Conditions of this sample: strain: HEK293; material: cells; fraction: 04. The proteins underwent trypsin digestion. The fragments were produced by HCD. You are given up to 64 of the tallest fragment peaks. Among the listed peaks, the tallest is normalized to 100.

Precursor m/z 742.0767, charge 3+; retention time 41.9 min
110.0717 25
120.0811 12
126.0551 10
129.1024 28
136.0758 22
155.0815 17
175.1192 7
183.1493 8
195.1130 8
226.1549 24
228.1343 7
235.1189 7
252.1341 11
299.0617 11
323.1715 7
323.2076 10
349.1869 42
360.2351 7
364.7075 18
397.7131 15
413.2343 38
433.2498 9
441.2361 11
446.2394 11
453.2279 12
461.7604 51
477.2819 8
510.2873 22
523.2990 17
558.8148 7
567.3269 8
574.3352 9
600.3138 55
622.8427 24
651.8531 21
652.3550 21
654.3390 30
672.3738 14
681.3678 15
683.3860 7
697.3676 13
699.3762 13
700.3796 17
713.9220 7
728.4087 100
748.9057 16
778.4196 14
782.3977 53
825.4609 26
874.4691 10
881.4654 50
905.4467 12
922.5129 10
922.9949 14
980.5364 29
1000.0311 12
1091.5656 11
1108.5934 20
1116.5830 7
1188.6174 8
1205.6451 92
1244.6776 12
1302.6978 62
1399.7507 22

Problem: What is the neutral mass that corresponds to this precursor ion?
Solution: Subtract 1.00728 from the m/z and multiply the result by 3: 2223.208 Da.

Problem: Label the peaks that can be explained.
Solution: 728.4087 -> b8, 1205.6451 -> y10, 1302.6978 -> y11, 782.3977 -> y6, 461.7604 -> b10++, 881.4654 -> y7, 349.1869 -> int PPGP, 413.2343 -> b9++, 654.3390 -> y5, 980.5364 -> y8, 129.1024 -> y1-H2O, 825.4609 -> b9, 622.8427 -> b13++, 226.1549 -> b2, 136.0758 -> imm Y, 1399.7507 -> y12, 510.2873 -> b11++, 652.3550 -> y11++ iso1, 651.8531 -> y11++, 1108.5934 -> y9, 364.7075 -> b8++, 700.3796 -> y12++, 523.2990 -> y4, 155.0815 -> int PG, 748.9057 -> y13++, 672.3738 -> b14++, 922.9949 -> y17++, 699.3762 -> y20+++, 1000.0311 -> y19++, 1244.6776 -> b13, 1091.5656 -> y9-NH3, 252.1341 -> int PPG, 446.2394 -> int PPGPP, 441.2361 -> y7++, 323.2076 -> b3, 874.4691 -> y16++, 922.5129 -> b10, 574.3352 -> b6, 1188.6174 -> y10-NH3, 477.2819 -> b5, 195.1130 -> int PP, 360.2351 -> y3, 558.8148 -> b12++, 228.1343 -> int QV, 323.1715 -> int PPQ

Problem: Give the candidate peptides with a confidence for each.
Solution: {"KPPGPPPGPPPPQVVQMYGRK": 0.99}